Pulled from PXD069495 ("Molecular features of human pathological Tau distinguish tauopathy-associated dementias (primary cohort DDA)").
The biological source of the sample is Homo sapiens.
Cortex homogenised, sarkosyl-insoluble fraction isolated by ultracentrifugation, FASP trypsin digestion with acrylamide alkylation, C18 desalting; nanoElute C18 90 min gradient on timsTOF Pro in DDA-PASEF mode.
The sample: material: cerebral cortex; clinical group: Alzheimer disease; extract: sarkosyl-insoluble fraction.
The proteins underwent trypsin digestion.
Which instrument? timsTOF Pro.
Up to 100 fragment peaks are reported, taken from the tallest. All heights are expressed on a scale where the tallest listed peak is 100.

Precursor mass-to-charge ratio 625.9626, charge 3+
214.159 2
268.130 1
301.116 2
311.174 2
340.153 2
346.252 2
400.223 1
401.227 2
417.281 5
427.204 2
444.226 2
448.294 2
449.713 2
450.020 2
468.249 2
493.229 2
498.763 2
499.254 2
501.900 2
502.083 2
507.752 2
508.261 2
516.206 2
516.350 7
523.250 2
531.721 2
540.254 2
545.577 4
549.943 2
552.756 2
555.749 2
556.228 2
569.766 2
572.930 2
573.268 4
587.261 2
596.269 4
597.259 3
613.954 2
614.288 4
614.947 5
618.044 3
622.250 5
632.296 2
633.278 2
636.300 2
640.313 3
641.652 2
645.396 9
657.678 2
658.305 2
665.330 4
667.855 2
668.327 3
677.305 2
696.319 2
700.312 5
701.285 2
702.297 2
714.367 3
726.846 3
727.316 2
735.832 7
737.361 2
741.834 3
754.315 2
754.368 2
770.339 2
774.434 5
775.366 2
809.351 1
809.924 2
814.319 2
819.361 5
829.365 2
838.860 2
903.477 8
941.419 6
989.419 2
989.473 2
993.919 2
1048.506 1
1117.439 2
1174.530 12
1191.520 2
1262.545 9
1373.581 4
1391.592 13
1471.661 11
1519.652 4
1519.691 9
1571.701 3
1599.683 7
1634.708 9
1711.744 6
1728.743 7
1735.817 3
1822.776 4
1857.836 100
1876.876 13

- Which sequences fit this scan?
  {"QLDKEASYYRDEC[Propionamide]GK": 0.99}

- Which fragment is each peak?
  b3-NH3+ (340.15), b4-NH3+ (468.25), y13+++ (545.58), y9-H2O++ (587.26), y9++ (596.27), y5+ (622.25), b6-NH3+ (668.33), b7-H2O+ (754.37), y13-NH3++ (809.35), y7+ (941.42), y9+ (1191.52), y10+ (1262.55), y11-H2O+ (1373.58), y11+ (1391.59), y12+ (1519.69), y13+ (1634.71), b14-H2O+ (1711.74)